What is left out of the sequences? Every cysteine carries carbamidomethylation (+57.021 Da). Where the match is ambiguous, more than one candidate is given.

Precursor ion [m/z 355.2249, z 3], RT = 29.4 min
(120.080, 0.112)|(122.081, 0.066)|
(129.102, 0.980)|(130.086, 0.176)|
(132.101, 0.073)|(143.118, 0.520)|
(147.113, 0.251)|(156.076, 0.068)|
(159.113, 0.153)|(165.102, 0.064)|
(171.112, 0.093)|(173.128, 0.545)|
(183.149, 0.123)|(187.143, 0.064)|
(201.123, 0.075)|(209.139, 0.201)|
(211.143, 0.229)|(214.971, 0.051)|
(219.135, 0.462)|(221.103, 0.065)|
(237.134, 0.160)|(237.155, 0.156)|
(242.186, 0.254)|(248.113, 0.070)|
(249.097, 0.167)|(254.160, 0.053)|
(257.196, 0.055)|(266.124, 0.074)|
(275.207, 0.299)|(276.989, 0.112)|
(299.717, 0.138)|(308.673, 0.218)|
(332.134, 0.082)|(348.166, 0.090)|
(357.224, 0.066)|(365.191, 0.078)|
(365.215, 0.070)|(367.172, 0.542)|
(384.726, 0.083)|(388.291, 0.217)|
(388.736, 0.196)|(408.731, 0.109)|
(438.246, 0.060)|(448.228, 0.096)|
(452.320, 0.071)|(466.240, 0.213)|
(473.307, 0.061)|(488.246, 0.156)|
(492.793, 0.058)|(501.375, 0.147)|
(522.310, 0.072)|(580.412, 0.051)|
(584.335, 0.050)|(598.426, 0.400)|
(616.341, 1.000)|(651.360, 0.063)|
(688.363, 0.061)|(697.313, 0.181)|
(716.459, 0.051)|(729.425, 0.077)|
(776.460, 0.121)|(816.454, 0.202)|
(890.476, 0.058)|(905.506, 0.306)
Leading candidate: TQHVPLLKK
Estimated confidence: 0.70
Next best: SIQHPLIKK - 0.25
The fragments do not clearly separate these candidates.
Assigned peaks for the first candidate:
  129.102 y1-H2O
  130.086 y1-NH3
  147.113 y1
  257.196 y2-H2O
  275.207 y2
  299.717 y5²⁺
  365.191 QHV internal
  367.172 b3
  388.291 y3
  438.246 a4
  448.228 b4-H2O
  452.320 PLLK internal
  466.240 b4
  501.375 y4
  598.426 y5

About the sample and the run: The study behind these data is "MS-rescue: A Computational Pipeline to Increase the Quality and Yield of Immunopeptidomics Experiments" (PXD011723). Sample source (organism): Homo sapiens. Enzyme: none (no digestion step). Instrument: Orbitrap Fusion Lumos.